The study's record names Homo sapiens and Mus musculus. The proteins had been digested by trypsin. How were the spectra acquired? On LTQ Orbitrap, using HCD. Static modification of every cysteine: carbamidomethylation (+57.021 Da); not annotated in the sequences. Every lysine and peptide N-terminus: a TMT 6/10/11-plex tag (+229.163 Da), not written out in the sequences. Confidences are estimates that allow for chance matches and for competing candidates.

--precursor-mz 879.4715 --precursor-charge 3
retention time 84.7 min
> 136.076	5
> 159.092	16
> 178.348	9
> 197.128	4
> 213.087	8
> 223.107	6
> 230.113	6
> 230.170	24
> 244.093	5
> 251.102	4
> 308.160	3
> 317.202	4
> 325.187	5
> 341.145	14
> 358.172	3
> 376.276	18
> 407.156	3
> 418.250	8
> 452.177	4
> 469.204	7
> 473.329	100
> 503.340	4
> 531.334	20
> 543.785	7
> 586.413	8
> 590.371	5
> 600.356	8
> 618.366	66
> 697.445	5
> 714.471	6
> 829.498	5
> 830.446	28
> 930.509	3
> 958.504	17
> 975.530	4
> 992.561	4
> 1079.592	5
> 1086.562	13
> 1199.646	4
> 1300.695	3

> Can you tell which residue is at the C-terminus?
Residue: lysine (K).

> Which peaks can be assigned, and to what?
376.28 is y1, 473.33 is y2, 586.41 is y3, 714.47 is y4, 829.50 is y5, 992.56 is y6, 1079.59 is y7, 317.20 is b1, 418.25 is b2, 531.33 is b3, 618.37 is b4, 830.45 is b6, 958.50 is b7, 1086.56 is b8, 1199.65 is b9, 1300.70 is b10, 697.45 is y4-NH3, 975.53 is y6-NH3, 600.36 is b4-H2O, 503.34 is a3, 590.37 is a4, 930.51 is a7, 213.09 is internal-PD, 223.11 is internal-SY-CO, 244.09 is internal-DQ, 251.10 is internal-SY, 341.15 is internal-PDQ, 407.16 is internal-YDQ, 469.20 is internal-PDQQ, 136.08 is Y immonium, 159.09 is W immonium, 230.17 is whole tag

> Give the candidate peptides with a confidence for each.
STLSPDQQLTAWSYDQLPK (confidence 0.99)

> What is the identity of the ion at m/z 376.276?
m/z 376.276: y1, the last residue (K), charge 1+.

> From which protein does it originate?
Phosphatidylinositol 3,4,5-trisphosphate 5-phosphatase 1 (Inpp5d, Q9ES52, Mus musculus), residues 932 to 950.

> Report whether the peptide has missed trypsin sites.
No, none.

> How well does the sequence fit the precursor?
Taking 879.4706 as the calculated m/z, the error equals +1.0 ppm.